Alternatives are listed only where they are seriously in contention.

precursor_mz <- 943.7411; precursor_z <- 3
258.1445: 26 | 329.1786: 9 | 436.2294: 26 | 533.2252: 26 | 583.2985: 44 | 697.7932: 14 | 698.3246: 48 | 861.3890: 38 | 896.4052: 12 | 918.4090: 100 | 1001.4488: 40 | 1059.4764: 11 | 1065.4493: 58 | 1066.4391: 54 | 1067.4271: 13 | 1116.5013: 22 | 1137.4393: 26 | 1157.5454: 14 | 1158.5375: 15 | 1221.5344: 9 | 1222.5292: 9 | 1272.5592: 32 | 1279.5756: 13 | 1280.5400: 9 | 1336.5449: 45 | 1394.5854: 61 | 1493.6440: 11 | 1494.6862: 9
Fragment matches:
436.2294,y4
583.2985,y5 +F
698.3246,y6 +D
861.3890,y7 +Y
918.4090,y8 +G
1065.4493,y9 +M[Oxidation]
533.2252,y9²⁺
1221.5344,y11 +GV
1336.5449,y12 +D
258.1445,b3 +TGV
329.1786,b4 +A
896.4052,b9
1059.4764,b10 +Y
1116.5013,b11 +G
1279.5756,b12 +Y
1394.5854,b13 +D
697.7932,b13²⁺
1493.6440,b14 +V
1066.4391,b20²⁺
1001.4488,y9-CH4SO
1272.5592,y12-CH4SO
1222.5292,y11 isotope
Proposed sequence: TGVATVDHDYGYDVDGVM[Oxidation]GYDFGGFR
Reliability: 99%
Precursor error: -0.3 ppm
Matched intensity: 89%
Bonds covered: 15 of 25
Precursor neutral mass: 2828.201 Da
Residues the ladder does not order: T1-V3, T5-D9, G16-V17, G23-R26

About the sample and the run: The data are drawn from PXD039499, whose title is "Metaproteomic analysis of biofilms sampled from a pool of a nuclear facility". Recorded for this sample: organism: biofilm bacterial community (Sphingomonas, Caulobacter, Acidovorax); material: biofilm scraped from pool wall; setting: storage pool for radioactive materials in a nuclear facility. For digestion, trypsin was used. The data come from Q Exactive HF.